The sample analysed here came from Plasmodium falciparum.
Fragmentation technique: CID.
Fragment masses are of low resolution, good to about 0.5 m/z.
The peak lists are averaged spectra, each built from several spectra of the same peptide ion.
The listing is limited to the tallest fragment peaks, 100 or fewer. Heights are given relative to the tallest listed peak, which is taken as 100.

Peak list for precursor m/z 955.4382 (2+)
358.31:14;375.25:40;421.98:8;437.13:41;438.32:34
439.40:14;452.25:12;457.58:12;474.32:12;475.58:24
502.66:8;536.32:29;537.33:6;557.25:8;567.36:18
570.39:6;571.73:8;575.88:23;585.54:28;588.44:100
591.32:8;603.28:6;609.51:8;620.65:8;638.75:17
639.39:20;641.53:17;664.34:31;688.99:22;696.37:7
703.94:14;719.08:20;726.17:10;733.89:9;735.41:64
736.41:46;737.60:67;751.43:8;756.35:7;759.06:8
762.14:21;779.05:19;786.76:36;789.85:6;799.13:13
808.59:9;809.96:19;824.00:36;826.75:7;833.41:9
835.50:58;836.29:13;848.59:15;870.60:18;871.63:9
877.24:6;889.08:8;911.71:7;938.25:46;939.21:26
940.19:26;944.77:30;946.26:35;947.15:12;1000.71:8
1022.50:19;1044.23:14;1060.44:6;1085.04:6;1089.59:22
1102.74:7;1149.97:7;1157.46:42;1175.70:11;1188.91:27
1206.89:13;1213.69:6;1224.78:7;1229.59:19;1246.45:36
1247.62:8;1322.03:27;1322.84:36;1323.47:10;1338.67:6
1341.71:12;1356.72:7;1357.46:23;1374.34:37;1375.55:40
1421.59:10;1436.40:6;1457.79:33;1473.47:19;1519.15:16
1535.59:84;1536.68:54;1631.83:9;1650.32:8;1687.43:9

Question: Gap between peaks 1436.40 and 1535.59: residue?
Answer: Gap: 99.19 | Match: valine (V) | Residue mass: 99.07

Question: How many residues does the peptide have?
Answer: A total of 17 residues.

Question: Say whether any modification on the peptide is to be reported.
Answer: Yes (cyclisation to pyroglutamate on Q1 and phosphorylation on S8).

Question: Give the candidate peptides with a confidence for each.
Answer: Q[-17.0265]EPVVQGS[+79.9663]SSLFNVNNK
Chance of being right: 0.85
Alternatives: Q[-17.0265]EPVVQGSS[+79.9663]SLFNVNNK (0.10)
The fragments leave the site open.

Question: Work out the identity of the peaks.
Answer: y3 at 375.25, y4 at 474.32, y5 at 588.44, y6 at 735.41, y7 at 848.59, y9 at 1022.50, y11 at 1246.45, y12 at 1374.34, y13 at 1473.47, y13++ at 737.60, y15++ at 835.50, b4 at 437.13, b5 at 536.32, b6 at 664.34, b11 at 1175.70, b13 at 1436.40, b14 at 1535.59, y5-H2O at 570.39, y11-NH3 at 1229.59, y12-H2O at 1356.72, y13-H3PO4 at 1375.55, b9-H3PO4 at 877.24, b11-H2O at 1157.46, b12-H3PO4 at 1224.78, b13-H3PO4 at 1338.67, b15-H2O at 1631.83, y14++ or y15-H3PO4++ at 786.76, precursor-H2O++ at 946.26, b5 iso1 at 537.33, y11 iso1 at 1247.62, b14 iso1 at 1536.68

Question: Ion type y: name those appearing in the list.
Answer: y3, y4, y5, y6, y7, y9, y11, y12, y13 and y15.

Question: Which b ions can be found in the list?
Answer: b4, b5, b6, b11, b13 and b14.